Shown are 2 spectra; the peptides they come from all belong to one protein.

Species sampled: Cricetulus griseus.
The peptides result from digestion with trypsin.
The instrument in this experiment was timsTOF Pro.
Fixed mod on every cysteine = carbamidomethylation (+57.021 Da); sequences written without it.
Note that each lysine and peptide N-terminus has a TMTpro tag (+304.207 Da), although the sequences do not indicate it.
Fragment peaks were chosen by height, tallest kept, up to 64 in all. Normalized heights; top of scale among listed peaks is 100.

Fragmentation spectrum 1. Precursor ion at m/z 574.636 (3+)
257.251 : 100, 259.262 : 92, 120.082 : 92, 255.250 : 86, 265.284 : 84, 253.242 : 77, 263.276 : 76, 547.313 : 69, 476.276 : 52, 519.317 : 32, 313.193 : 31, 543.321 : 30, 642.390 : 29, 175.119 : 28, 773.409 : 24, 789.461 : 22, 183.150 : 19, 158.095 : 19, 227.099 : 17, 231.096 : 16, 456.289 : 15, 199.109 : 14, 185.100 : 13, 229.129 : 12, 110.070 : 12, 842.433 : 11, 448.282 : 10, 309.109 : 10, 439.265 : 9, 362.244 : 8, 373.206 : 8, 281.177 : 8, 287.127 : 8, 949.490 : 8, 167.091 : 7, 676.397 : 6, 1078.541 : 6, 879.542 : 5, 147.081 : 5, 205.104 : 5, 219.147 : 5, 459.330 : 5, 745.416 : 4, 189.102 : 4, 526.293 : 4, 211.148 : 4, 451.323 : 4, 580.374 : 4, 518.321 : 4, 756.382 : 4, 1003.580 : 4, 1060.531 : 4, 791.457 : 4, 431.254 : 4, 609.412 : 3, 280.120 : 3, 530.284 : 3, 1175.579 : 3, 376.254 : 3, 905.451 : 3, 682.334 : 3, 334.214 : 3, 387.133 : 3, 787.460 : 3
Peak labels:
y1 +R	175.119
y4 +PLA	456.289
y5 +S	543.321
y6 +V	642.390
y7 +F	789.461
y8 +C	949.490
y9 +E	1078.541
y10 +P	1175.579
b2 +GN	476.276
b3 +A	547.313
b5 +PE	773.409
y1-NH3	158.095
y2-NH3	229.129
y4-NH3	439.265
y5-NH3	526.293
y9-H2O	1060.531
b3-NH3	530.284
b5-NH3	756.382
a2	448.282
a3	519.317
a5	745.416
internal-PEC	387.133
imm F	120.082
Best hit: GNAPECFVSPLAR (0.99)

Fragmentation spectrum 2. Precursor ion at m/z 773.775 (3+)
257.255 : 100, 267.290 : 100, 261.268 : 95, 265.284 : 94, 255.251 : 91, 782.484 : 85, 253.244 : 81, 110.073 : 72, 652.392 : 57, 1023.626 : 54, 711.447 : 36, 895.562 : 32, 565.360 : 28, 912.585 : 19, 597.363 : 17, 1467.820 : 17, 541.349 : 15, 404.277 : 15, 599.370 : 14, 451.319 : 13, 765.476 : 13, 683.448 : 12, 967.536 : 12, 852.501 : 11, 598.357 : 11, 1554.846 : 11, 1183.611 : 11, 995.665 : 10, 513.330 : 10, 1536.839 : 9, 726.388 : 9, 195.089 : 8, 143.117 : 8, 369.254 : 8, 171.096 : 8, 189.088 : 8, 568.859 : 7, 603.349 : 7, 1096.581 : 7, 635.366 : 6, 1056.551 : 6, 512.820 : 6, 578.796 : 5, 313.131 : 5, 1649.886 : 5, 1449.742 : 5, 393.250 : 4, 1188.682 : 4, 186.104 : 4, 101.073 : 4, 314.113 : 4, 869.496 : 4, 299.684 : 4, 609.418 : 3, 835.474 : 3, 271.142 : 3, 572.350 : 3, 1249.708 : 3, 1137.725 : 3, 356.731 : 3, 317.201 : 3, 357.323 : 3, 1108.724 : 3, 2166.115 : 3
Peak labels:
y1 +K	451.319
y2 +N	565.360
y3 +S	652.392
y4 +L	765.476
y5 +S	852.501
y6 +D	967.536
y7 +E	1096.581
y8 +S	1183.611
b1 +V	404.277
b2 +H	541.349
b3 +G	598.357
b3++	299.684
b4 +L	711.447
b5 +A	782.484
b6 +L	895.562
b7 +Q	1023.626
b8++ +I	568.859
b11 +SED	1467.820
b12 +S	1554.846
y3-NH3	635.366
y5-NH3	835.474
b12-H2O	1536.839
a4	683.448
internal-HG	195.089
imm H	110.073
Best hit: VHGLALQISEDSLSNK (0.99)

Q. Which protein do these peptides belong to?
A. Monofunctional C1-tetrahydrofolate synthase, mitochondrial (Mthfd1l, G3GU10).

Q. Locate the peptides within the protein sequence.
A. VHGLALQISEDSLSNK (150-165), GNAPECFVSPLAR (190-202).

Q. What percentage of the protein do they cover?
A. 3% coverage, from 29 of 975 residues.